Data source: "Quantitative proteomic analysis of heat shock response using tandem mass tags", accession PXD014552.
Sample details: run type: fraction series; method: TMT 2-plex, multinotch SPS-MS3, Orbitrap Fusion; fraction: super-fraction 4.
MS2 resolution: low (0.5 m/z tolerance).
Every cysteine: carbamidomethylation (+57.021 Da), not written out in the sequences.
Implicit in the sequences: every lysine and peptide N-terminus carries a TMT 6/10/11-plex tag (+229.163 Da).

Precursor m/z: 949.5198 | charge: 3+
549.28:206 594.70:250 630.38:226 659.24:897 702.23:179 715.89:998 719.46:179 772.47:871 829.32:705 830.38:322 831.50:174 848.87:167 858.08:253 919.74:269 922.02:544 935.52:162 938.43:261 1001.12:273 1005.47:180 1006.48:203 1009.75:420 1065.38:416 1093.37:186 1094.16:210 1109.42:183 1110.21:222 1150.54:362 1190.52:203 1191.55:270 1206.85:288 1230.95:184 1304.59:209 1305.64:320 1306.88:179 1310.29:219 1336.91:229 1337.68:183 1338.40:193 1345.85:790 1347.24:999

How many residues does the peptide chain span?
The peptide has 22 residues.

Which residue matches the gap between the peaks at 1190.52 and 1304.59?
Subtraction gives 114.07, which matches the residue mass of asparagine (N) (114.04).

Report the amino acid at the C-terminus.
The residue is arginine (R).

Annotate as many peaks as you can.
[(549.28, "y4"), (594.70, "b7++"), (630.38, "b4"), (659.24, "b8++"), (702.23, "y6-NH3"), (715.89, "b9++ or y17+++"), (719.46, "y6"), (829.32, "b11++"), (922.02, "b13++"), (1005.47, "y9"), (1093.37, "b17++"), (1109.42, "y18++"), (1190.52, "y11"), (1304.59, "y12"), (1336.91, "b21++")]

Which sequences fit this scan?
SALEAEKELLNGQSAQGIITCR (confidence 0.99)